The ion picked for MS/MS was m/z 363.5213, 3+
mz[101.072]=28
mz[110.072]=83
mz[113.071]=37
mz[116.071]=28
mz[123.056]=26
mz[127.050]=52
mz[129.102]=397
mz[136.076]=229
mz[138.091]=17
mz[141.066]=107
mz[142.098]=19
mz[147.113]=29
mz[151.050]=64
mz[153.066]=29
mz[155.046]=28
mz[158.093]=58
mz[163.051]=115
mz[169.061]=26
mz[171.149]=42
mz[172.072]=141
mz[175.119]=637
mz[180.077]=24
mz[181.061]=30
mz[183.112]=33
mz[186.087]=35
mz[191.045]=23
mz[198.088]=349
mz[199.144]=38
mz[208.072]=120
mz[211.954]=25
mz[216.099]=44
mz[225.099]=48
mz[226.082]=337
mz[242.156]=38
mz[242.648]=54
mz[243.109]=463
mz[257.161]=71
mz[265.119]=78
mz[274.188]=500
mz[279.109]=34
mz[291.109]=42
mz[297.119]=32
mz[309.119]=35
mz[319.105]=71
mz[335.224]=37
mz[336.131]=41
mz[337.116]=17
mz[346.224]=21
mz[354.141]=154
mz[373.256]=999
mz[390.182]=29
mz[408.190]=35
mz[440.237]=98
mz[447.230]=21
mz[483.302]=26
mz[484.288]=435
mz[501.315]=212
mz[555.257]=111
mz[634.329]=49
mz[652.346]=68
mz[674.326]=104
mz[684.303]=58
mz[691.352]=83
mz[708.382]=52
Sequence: KLESHGDFR
Assignment confidence: uncertain
Neutral mass: 1087.542 Da
Peak identities: {"110.072": "imm. H", "158.093": "y1-NH3", "175.119": "y1", "634.329": "b6-H2O", "652.346": "b6"}

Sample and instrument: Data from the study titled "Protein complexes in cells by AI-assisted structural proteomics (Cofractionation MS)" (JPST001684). This one is from Bacillus subtilis subsp. subtilis str. 168. Sample details: strain: 168. Proteolysis was carried out with trypsin. Instrument used: Q Exactive.